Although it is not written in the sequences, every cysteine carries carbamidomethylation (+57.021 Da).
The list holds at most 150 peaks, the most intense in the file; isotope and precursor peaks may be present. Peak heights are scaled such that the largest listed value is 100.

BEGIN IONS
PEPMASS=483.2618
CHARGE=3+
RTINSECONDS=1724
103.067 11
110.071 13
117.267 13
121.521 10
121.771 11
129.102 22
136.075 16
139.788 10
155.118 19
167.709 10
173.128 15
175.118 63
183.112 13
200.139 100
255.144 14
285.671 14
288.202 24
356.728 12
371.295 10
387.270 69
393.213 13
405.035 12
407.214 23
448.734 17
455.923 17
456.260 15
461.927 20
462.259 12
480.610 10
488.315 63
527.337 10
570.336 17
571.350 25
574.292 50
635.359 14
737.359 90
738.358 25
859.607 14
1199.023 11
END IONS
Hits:
* VRKADGGEM[+15.9949]TVIR, probability 99%
Mods: oxidation on M9 | Elemental formula: C59H106N20O20S | Calculated monoisotopic mass: 1446.7613 Da | Matched intensity: 34% | Cleavages seen: 6 of 12 | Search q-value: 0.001 | Protein match: Low-density lipoprotein receptor-related protein 2 (LRP2, P98164) | Location: 939-951 | Taxon: Homo sapiens | Observed mass: 1446.764 Da | Residues the ladder does not order: V1-D5, G6-E8
Interpreted peaks: 175.118 [y1]; 285.671 [b5(2+)]; 288.202 [y2]; 387.270 [y3]; 407.214 [b8(2+)]; 461.927 [prec-64(3+)]; 462.259 [prec-64(3+)+i]; 488.315 [y4]; 570.336 [b5]; 635.359 [y5]

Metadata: The origin of the sample is Homo sapiens. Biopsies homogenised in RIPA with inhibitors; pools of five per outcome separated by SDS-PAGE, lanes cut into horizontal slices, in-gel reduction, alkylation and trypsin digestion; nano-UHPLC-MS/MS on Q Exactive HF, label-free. Cleavage enzyme: trypsin. What were the spectra measured on? Q Exactive HF.